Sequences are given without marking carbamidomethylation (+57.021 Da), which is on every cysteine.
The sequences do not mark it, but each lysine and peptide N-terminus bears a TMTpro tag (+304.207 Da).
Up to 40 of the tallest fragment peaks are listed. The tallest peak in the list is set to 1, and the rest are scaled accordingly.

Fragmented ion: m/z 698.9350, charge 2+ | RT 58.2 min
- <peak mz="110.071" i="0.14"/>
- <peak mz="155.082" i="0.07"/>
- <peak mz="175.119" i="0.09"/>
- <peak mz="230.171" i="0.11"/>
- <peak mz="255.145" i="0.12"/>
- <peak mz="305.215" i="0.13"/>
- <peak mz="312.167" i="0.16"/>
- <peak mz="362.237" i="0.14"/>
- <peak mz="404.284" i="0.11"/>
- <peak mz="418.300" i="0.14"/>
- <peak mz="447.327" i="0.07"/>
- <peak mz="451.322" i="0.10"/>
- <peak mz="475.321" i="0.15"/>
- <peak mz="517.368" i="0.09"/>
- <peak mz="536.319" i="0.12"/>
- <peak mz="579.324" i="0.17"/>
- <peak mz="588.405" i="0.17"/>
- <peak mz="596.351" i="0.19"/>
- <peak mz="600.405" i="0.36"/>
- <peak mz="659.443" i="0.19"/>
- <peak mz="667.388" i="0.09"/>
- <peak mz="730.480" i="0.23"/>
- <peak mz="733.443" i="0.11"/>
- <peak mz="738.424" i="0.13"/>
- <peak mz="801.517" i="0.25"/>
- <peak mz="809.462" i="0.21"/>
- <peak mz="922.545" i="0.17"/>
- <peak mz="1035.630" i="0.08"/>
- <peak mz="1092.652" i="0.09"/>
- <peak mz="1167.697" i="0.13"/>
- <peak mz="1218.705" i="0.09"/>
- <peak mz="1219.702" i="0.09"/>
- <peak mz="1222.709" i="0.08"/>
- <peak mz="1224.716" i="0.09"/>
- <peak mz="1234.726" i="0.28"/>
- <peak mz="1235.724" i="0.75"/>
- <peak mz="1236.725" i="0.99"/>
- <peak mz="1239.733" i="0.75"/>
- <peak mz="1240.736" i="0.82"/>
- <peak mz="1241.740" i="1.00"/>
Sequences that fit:
1. GLLAAAPGLGPR | 99%
Theoretical neutral mass: 1395.8523 Da; Mass error: +2.3 ppm; Intensity explained: 30%; Cleavages seen: 7 of 11; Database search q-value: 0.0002; Source protein: Uncharacterized protein CXorf38 (CXorf38, Q8TB03); Residues: 46-57; Organism: Homo sapiens; Measured neutral mass: 1395.855 Da; Order taken from the database: P7-P11
Fragment matches:
- <peak mz="110.071" i="0.14"/> [n/a]
- <peak mz="155.082" i="0.07"/> [n/a]
- <peak mz="175.119" i="0.09"/> [y1+]
- <peak mz="230.171" i="0.11"/> [n/a]
- <peak mz="255.145" i="0.12"/> [y2-NH3+]
- <peak mz="305.215" i="0.13"/> [cleaved tag]
- <peak mz="312.167" i="0.16"/> [y3-NH3+]
- <peak mz="362.237" i="0.14"/> [b1+]
- <peak mz="404.284" i="0.11"/> [n/a]
- <peak mz="418.300" i="0.14"/> [n/a]
- <peak mz="447.327" i="0.07"/> [a2+]
- <peak mz="451.322" i="0.10"/> [n/a]
- <peak mz="475.321" i="0.15"/> [b2+]
- <peak mz="517.368" i="0.09"/> [n/a]
- <peak mz="536.319" i="0.12"/> [n/a]
- <peak mz="579.324" i="0.17"/> [y6-NH3+]
- <peak mz="588.405" i="0.17"/> [b3+]
- <peak mz="596.351" i="0.19"/> [y6+]
- <peak mz="600.405" i="0.36"/> [n/a]
- <peak mz="659.443" i="0.19"/> [b4+]
- <peak mz="667.388" i="0.09"/> [y7+]
- <peak mz="730.480" i="0.23"/> [b5+]
- <peak mz="733.443" i="0.11"/> [n/a]
- <peak mz="738.424" i="0.13"/> [y8+]
- <peak mz="801.517" i="0.25"/> [b6+]
- <peak mz="809.462" i="0.21"/> [y9+]
- <peak mz="922.545" i="0.17"/> [y10+]
- <peak mz="1035.630" i="0.08"/> [y11+]
- <peak mz="1092.652" i="0.09"/> [n/a]
- <peak mz="1167.697" i="0.13"/> [n/a]
- <peak mz="1218.705" i="0.09"/> [n/a]
- <peak mz="1219.702" i="0.09"/> [n/a]
- <peak mz="1222.709" i="0.08"/> [n/a]
- <peak mz="1224.716" i="0.09"/> [n/a]
- <peak mz="1234.726" i="0.28"/> [n/a]
- <peak mz="1235.724" i="0.75"/> [n/a]
- <peak mz="1236.725" i="0.99"/> [n/a]
- <peak mz="1239.733" i="0.75"/> [n/a]
- <peak mz="1240.736" i="0.82"/> [n/a]
- <peak mz="1241.740" i="1.00"/> [n/a]

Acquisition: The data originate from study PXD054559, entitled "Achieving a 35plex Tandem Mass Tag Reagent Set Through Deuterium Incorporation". Sample from Homo sapiens. Sample details: material: cells. Proteins were cut into peptides with trypsin. Acquired with HCD fragmentation.